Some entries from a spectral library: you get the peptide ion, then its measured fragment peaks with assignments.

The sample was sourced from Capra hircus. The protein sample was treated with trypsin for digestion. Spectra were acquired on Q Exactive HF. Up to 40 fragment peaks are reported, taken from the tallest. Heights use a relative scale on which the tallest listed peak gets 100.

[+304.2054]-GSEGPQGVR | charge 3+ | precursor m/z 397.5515
102.055 61 Imm-E
107.051 16
110.072 25
127.087 23 int(GP-CO)
153.107 100
155.083 18 int(GP)
157.098 30 int(GV)
158.094 21 y1-NH3+
159.104 25
160.088 57
163.098 43
163.113 19
171.406 29
171.424 19
175.119 62 y1+
199.072 25
201.180 19
203.184 23
205.190 30
227.418 65
238.790 14
242.152 14
278.665 32 y5++
331.210 67 y3+
347.736 15
362.230 63 b1+
431.253 58 b2-H2O+
437.246 17
442.240 48 y4-NH3+
449.263 41 b2+
459.268 63 y4+
556.324 26 y5+
613.341 23 y6+
How sure: 99%

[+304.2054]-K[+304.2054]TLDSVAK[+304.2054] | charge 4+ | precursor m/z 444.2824
129.102 7
130.086 5
141.093 8
141.103 6
143.107 6
145.100 13
147.109 18
149.116 5
153.108 43
159.112 8
163.111 6
187.144 11
201.181 44
203.066 6 int(DS)
203.183 27
205.190 12
219.192 32
221.194 19
223.200 9
261.679 5 y2++
305.208 14 intact tag
355.258 6
368.755 10
369.255 79 b1++
397.767 17
405.782 11
410.774 35 b2-H2O++
419.280 7
419.779 54 b2++
451.313 63 y1+
462.324 15
476.321 21 b3++
484.835 9
522.350 64 y2+
533.335 11
533.834 100 b4++
563.353 14
568.346 41 b5-H2O++
577.351 28 b5++
762.461 11
How sure: 99%

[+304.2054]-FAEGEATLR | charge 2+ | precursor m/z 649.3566
102.055 9 Imm-E
110.072 7
112.087 6 Imm-R-NH3
141.093 10
145.100 10
147.109 14
158.093 11 y1-NH3+
159.104 9
163.111 8
175.119 52 y1+
187.145 6
201.088 6 int(AE)
201.182 24
203.184 21
205.191 9
219.193 8
227.415 8
258.110 7 int(AEG)
271.178 11 y2-NH3+
288.204 6 y2+
304.227 6
305.209 9
369.141 6
424.282 14 a1+
443.266 6 y4-NH3+
452.278 26 b1+
460.287 26 y4+
523.312 9 b2+
646.353 35 y6+
709.386 6 b4+
757.381 8 y7-H2O+
775.400 17 y7+
838.419 15 b5+
846.434 33 y8+
975.495 6
993.501 100
1079.515 9
1151.614 14
1155.614 13
1157.609 8
How sure: 99%

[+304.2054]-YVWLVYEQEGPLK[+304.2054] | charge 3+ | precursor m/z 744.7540
101.071 15 Imm-Q
102.055 15 Imm-E
127.087 13 int(GP-CO)
129.066 11
130.065 13
136.076 100 Imm-Y
141.091 10
145.101 13
147.109 15
155.082 12 int(GP)
159.091 27 Imm-W
183.150 16
187.088 9
201.182 25
203.184 16
219.192 24
221.194 14
240.098 18 int(EQ-H2O)
241.079 9
258.109 14 int(EQ)
265.119 16 int(YE-CO)
293.114 20 int(YE)
305.209 19 intact tag
331.230 11 y3++
377.213 12
440.279 13 a1+
451.315 68 y1+
468.273 80 b1+
539.346 13 a2+
564.399 19 y2+
567.341 96 b2+
661.452 29 y3+
709.431 12
718.473 42 y4+
725.427 20 a3+
753.420 93 b3+
838.504 10 a4+
847.522 8 y5+
866.504 82 b4+
965.573 45 b5+
How sure: 99%

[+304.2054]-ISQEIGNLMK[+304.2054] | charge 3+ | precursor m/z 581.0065
101.071 12 Imm-Q
102.055 29 Imm-E
104.053 15 Imm-M
127.051 7
139.087 11
141.092 14
143.110 8
145.101 13
147.109 23
153.108 11
169.133 7
172.072 15 int(GN)
200.140 11
201.183 28
203.184 25
205.191 15
216.098 15 int(SQ)
219.193 22
221.194 17
223.202 14
240.135 10
285.157 12
305.208 33 intact tag
328.115 7
345.140 11 int(SQE)
381.718 10
390.299 12 a1+
418.293 83 b1+
451.314 82 y1+
487.314 20 b2-H2O+
505.324 23 b2+
615.375 13 b3-H2O+
633.383 41 b3+
695.440 8 y3+
734.431 22 a4+
762.427 100 b4+
866.505 10 y5+
875.507 13 b5+
932.530 18 b6+
1046.572 22 b7+
How sure: 99%